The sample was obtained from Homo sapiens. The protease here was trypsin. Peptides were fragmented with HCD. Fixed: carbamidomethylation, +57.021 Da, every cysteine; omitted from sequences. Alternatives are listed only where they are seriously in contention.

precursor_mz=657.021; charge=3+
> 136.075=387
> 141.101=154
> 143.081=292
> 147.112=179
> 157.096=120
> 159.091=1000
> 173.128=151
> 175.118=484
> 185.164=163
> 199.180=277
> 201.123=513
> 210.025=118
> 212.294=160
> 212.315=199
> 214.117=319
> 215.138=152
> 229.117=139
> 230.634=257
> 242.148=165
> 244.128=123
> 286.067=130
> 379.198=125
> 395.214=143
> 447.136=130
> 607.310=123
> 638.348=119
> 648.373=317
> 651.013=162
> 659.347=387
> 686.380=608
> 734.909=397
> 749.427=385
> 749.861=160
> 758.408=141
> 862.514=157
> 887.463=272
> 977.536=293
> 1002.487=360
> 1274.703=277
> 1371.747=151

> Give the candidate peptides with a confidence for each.
(+43.01)-VTWAPPPSIDLTNFLVR
P(correct): 99%

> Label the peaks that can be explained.
143.081 b1, 159.091 immonium W, 173.128 SI-CO internal, 175.118 y1, 201.123 SI internal, 215.138 LT internal, 229.117 ID internal, 244.128 b2, 379.198 PPPS internal, 607.310 PPPSID internal, 648.373 y5, 651.013 precursor-H2O³⁺, 686.380 y12²⁺, 734.909 y13²⁺, 749.427 y6, 862.514 y7, 977.536 y8, 1274.703 y11, 1371.747 y12

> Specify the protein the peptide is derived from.
Fibronectin (FN1, P02751), residues 1376 to 1392.

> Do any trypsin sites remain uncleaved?
It has none.

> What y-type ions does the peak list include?
y1, y5, y6, y7, y8, y11, y12 and y13.